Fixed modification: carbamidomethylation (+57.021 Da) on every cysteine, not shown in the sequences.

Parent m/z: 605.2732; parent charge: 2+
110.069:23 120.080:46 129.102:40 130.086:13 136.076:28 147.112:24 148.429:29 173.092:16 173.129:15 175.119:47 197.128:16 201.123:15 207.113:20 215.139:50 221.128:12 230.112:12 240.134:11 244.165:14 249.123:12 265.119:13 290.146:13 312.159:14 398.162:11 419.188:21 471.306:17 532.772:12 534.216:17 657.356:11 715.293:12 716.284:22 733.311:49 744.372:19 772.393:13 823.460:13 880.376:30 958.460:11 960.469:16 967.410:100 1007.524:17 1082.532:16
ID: ELSFQADEDR
Reliability: near certain, 99%
PTMs: none; Elemental formula: C50H76N14O21; Calculated monoisotopic mass: 1208.5309 Da; Explained intensity: 51%; Backbone bonds with an ion: 7 of 9; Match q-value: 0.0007; Protein: Paramyosin (g.42314, A0A1B6GA59); Protein positions: 195-204; Measured neutral mass: 1208.532 Da; Residues whose order the peaks leave open: E1-L2, Q5-A6
Peak assignments: 967.410: y8+, 215.139: a2+, 733.311: y6+, 175.119: y1+, 120.080: imm(F), 880.376: y7+, 716.284: y6-NH3+, 419.188: y3+, 534.216: y4+, 173.129: internal-LS-CO, 201.123: internal-LS, 312.159: b3-H2O+, 290.146: y2+, 715.293: y6-H2O+

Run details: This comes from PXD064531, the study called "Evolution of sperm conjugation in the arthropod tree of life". Conditions of this sample: organism: Cuerna striata; material: spermatostyles (pooled from several males); extract: SDS-PAGE gel slice, in-gel tryptic digest; fraction: gel slice 2. Digested with trypsin. Data were collected on Orbitrap Fusion Lumos.